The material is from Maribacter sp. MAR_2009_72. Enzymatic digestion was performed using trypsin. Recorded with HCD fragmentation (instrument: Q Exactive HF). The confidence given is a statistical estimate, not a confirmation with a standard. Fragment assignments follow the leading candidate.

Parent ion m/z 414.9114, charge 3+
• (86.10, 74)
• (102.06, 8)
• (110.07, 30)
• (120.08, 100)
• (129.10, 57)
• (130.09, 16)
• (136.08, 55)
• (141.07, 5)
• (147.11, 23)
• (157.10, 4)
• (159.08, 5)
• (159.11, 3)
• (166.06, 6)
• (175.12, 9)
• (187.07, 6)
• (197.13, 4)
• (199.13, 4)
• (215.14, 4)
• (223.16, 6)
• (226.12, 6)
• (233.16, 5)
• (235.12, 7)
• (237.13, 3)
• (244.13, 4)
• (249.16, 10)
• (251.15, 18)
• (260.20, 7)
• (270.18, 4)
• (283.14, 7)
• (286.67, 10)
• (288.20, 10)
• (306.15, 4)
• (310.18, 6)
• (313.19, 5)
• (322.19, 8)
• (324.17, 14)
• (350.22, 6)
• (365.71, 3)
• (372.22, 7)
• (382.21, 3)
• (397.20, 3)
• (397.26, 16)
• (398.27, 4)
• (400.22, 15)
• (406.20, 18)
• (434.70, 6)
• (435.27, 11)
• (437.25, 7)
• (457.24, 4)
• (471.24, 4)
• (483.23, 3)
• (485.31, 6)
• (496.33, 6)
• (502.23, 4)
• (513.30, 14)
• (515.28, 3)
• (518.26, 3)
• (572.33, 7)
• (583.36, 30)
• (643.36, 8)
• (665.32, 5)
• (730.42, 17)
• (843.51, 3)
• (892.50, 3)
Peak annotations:
y(1) +K 147.11
y(2) +L 260.20
y(3) +H 397.26
y(3) 2+ 199.13
y(4) +V 496.33
y(5) +S 583.36
y(6) +F 730.42
y(6) 2+ 365.71
y(7) +L 843.51
b(2) +DK 244.13
b(4) +GV 400.22
b(5) +L 513.30
y(1)-H2O 129.10
y(1)-NH3 130.09
b(2)-H2O 226.12
b(3)-H2O 283.14
b(4)-H2O 382.21
a(4) 372.22
a(5) 485.31
GV internal 157.10
HL-CO internal 223.16
VH internal 237.13
HL internal 251.15
GVL internal 270.18
SVH-H2O internal 306.15
SVH internal 324.17
VHL internal 350.22
FSVH internal 471.24
immonium L/I 86.10
immonium H 110.07
immonium F 120.08
Peptide call: DKGVLFSVHLK, 0.99
Modified residues: none | Elemental formula: C58H95N15O15 | Calculated monoisotopic mass: 1241.7132 Da | Precursor mass error: -0.7 ppm | Backbone bonds with an ion: 8 of 10 | Order not fixed by the main ion series: D1-K2, G3-V4